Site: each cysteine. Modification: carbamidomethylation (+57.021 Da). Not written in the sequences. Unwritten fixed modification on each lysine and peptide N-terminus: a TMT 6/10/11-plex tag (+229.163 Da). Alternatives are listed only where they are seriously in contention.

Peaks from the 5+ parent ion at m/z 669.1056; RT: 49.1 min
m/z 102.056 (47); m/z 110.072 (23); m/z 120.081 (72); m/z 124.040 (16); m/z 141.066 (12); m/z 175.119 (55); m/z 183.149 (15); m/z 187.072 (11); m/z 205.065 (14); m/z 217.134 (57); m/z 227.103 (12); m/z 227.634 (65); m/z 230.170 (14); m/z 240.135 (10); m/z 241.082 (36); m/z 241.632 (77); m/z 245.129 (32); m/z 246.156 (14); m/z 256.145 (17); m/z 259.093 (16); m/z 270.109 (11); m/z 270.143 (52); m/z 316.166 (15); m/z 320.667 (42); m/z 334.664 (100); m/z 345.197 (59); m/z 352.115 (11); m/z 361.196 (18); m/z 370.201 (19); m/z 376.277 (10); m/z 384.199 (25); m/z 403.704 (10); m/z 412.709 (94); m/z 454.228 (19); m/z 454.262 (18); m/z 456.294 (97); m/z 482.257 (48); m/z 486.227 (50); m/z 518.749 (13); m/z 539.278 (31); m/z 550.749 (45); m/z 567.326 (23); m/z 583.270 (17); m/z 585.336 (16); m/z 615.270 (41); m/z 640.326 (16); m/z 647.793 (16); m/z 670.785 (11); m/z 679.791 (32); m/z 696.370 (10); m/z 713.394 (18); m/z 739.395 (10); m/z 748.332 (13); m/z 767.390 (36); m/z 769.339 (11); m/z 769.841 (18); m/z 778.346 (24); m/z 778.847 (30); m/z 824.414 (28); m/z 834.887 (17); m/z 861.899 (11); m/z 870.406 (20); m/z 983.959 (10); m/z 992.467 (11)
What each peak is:
ion	m/z
y1 +R	175.119
y2 +A	246.156
y4 +PI	456.294
y5 +E	585.336
y6 +Q	713.394
y14^2	778.346
y15^2 +L	834.887
y16^2 +A	870.406
y18^2 +PF	992.467
b1 +D	345.197
b2 +H	482.257
b2^2	241.632
b3 +G	539.278
b3^2	270.143
b4^2 +E	334.664
b5 +V	767.390
b5^2	384.199
b6 +G	824.414
b6^2	412.709
b7^2 +M(ox)	486.227
b8^2 +E	550.749
b9^2 +E	615.270
b10^2 +E	679.791
y5-18	567.326
y6-17	696.370
y14-18^2	769.339
y16-17^2	861.899
y18-17^2	983.959
b6-18^2	403.704
b10-18^2	670.785
a2	454.262
a5	739.395
int. GE	187.072
int. GM(ox)	205.065
int. PF-28	217.134
int. EP	227.103
int. EE-18	241.082
int. PF	245.129
int. EE	259.093
int. PFA	316.166
immonium E	102.056
immonium H	110.072
immonium F	120.081
intact tag	230.170
y14-18^2+i	769.841
y14^2+i	778.847
Ranking: {"DHGEVGM(ox)EEEPFALGAEASNFQQEPIAR with a calcium ion in place of two protons (+37.947 Da); the site is not settled": 0.90}
Protein's organism: Mus musculus

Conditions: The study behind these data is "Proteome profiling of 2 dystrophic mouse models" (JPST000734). Sample from Mus musculus. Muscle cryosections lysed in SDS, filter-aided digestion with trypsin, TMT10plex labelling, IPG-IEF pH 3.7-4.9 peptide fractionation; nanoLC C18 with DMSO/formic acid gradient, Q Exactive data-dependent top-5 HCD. Sample conditions: strain: C57BL/6 background; material: tibialis anterior muscle; health: mixed: healthy and Duchenne muscular dystrophy models; multiplexed genotypes: wild type, mdx, mdx52 (3 mice each); fraction: IEF fraction 18. The sample was digested using trypsin. Tandem mass spectra were obtained on Q Exactive by means of HCD fragmentation.